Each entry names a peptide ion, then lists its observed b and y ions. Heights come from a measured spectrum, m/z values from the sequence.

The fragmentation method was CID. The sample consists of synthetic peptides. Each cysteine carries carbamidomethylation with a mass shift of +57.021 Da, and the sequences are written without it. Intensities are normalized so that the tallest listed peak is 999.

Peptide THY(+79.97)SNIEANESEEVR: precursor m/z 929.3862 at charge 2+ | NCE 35
274.187:70 (y2)
403.230:120 (y3)
482.144:210 (b3)
531.739:20 (y9²⁺)
532.273:30 (y4)
555.716:30 (b9²⁺)
569.176:90 (b4)
588.281:20 (y10²⁺)
619.305:230 (y5)
620.238:20 (b10²⁺)
645.302:30 (y11²⁺)
683.219:120 (b5)
688.818:50 (y12²⁺)
728.275:40 (b12²⁺)
748.347:170 (y6)
792.796:30 (b13²⁺)
796.303:609 (b6)
810.333:40 (y13²⁺)
842.330:40 (b14²⁺)
862.390:420 (y7)
878.862:180 (y14²⁺)
933.427:70 (y8)
996.382:180 (b8)
1062.470:999 (y9)
1110.425:100 (b9)
1175.554:210 (y10)
1239.468:170 (b10)
1289.597:230 (y11)
1326.500:20 (b11)
1376.629:460 (y12)
1455.542:100 (b12)
1584.585:110 (b13)
1619.658:500 (y13)
1683.653:110 (b14)

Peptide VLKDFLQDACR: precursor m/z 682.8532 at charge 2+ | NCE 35
213.160:10 (b2)
335.150:40 (y2)
341.255:20 (b3)
406.187:270 (y3)
456.282:170 (b4)
521.214:200 (y4)
576.777:999 (y9²⁺)
603.350:80 (b5)
633.319:240 (y10²⁺)
649.272:290 (y5)
716.434:130 (b6)
762.356:280 (y6)
844.493:80 (b7)
909.425:380 (y7)
959.520:170 (b8)
1024.452:659 (y8)
1030.557:30 (b9)
1152.547:130 (y9)
1190.587:30 (b10)

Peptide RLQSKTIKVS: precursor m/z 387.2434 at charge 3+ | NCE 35
135.600:30 (b2²⁺)
205.118:40 (y2)
243.145:10 (b4²⁺)
270.192:30 (b2)
274.176:40 (y5²⁺)
307.193:20 (b5²⁺)
333.213:70 (y3)
338.224:40 (y6²⁺)
357.716:20 (b6²⁺)
381.740:999 (y7²⁺)
398.251:80 (b3)
414.259:30 (b7²⁺)
446.297:60 (y4)
478.306:330 (b8²⁺)
485.283:110 (b4)
502.311:10 (y9²⁺)
527.840:280 (b9²⁺)
547.345:130 (y5)
613.378:90 (b5)
827.510:30 (b7)

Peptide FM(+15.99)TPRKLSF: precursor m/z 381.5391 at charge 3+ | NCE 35
166.086:114 (y1)
253.118:31 (y2)
295.111:62 (b2)
325.703:10 (y5²⁺)
366.202:83 (y3)
374.229:52 (y6²⁺)
424.753:500 (y7²⁺)
445.749:42 (b7²⁺)
489.266:354 (b8²⁺)
498.271:999 (y8²⁺)

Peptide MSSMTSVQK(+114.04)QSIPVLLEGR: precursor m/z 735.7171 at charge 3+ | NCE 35
232.140:20 (y2)
361.183:40 (y3)
392.240:200 (y7²⁺)
437.152:10 (b4)
448.782:20 (y8²⁺)
474.267:70 (y4)
538.200:30 (b5)
547.752:10 (b9²⁺)
556.327:20 (y10²⁺)
587.351:90 (y5)
611.781:40 (b10²⁺)
625.232:30 (b6)
655.297:70 (b11²⁺)
677.396:60 (y11²⁺)
686.420:60 (y6)
711.839:170 (b12²⁺)
724.300:190 (b7)
760.366:10 (b13²⁺)
783.472:999 (y7)
790.960:30 (y13²⁺)
809.900:20 (b14²⁺)
834.476:80 (y14²⁺)
852.359:60 (b8)
866.442:30 (b15²⁺)
884.999:120 (y15²⁺)
896.556:40 (y8)
922.984:10 (b16²⁺)
950.520:30 (y16²⁺)
983.588:60 (y9)
987.505:20 (b17²⁺)
994.036:100 (y17²⁺)
1016.016:20 (b18²⁺)
1037.552:60 (y18²⁺)
1094.497:20 (b9)
1111.647:10 (y10)
1422.672:50 (b12)

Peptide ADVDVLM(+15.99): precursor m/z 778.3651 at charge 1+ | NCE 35
279.137:250 (y2)
286.140:30 (b3)
378.206:70 (y3)
401.167:140 (b4)
493.233:70 (y4)
500.235:440 (b5)
592.301:60 (y5)
613.319:999 (b6)

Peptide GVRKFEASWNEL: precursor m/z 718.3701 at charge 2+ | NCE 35
313.198:80 (b3)
375.187:60 (y3)
394.724:20 (b7²⁺)
438.240:20 (b8²⁺)
441.293:110 (b4)
531.280:100 (b9²⁺)
561.267:110 (y4)
562.275:50 (y9²⁺)
588.362:639 (b5)
640.325:60 (y10²⁺)
648.299:50 (y5)
652.823:999 (b11²⁺)
689.859:70 (y11²⁺)
788.441:529 (b7)
848.378:50 (y7)
875.473:260 (b8)
995.447:40 (y8)
1061.553:430 (b9)
1123.542:70 (y9)
1175.596:110 (b10)

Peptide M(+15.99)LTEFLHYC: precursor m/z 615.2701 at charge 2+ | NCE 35
261.127:740 (b2)
296.631:130 (y4²⁺)
342.112:333 (y2)
362.174:92 (b3)
370.165:55 (y5²⁺)
479.171:370 (y3)
485.210:166 (y7²⁺)
526.250:222 (b8²⁺)
592.255:370 (y4)
638.285:185 (b5)
739.323:814 (y5)
751.370:407 (b6)
868.366:555 (y6)
888.428:314 (b7)
969.413:999 (y7)
1051.492:130 (b8)
1082.498:278 (y8)

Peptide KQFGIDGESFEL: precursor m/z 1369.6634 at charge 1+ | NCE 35
404.229:10 (b3)
574.335:170 (b5)
681.309:30 (y6)
689.362:929 (b6)
746.383:40 (b7)
796.336:30 (y7)
875.426:410 (b8)
909.420:40 (y8)
962.458:210 (b9)
966.441:90 (y9)
1109.526:500 (b10)
1113.510:330 (y10)
1238.569:999 (b11)
1241.568:150 (y11)

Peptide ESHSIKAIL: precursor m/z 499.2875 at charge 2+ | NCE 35
245.186:87 (y2)
354.141:87 (b3)
377.198:87 (b7²⁺)
391.250:912 (y7²⁺)
433.740:999 (b8²⁺)
434.766:261 (y8²⁺)
441.173:348 (b4)
444.318:130 (y4)
554.257:87 (b5)
557.402:87 (y5)
644.434:217 (y6)
682.352:87 (b6)
753.389:130 (b7)
866.473:130 (b8)

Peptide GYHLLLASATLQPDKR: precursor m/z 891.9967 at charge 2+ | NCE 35
303.214:459 (y2)
358.151:229 (b3)
418.241:33 (y3)
428.240:16 (b8²⁺)
471.235:279 (b4)
514.282:33 (b10²⁺)
515.294:475 (y4)
543.799:33 (y10²⁺)
570.824:16 (b11²⁺)
584.319:459 (b5)
600.341:16 (y11²⁺)
643.352:279 (y5)
656.883:82 (y12²⁺)
683.380:49 (b13²⁺)
697.403:573 (b6)
713.425:65 (y13²⁺)
740.893:147 (b14²⁺)
756.436:262 (y6)
768.440:672 (b7)
781.954:262 (y14²⁺)
804.941:82 (b15²⁺)
855.472:360 (b8)
857.484:540 (y7)
863.486:164 (y15²⁺)
926.509:180 (b9)
928.521:360 (y8)
1015.553:868 (y9)
1027.557:197 (b10)
1086.590:999 (y10)
1140.641:180 (b11)
1199.674:655 (y11)
1268.700:557 (b12)
1312.758:377 (y12)
1425.842:115 (y13)
1480.779:262 (b14)
1608.874:180 (b15)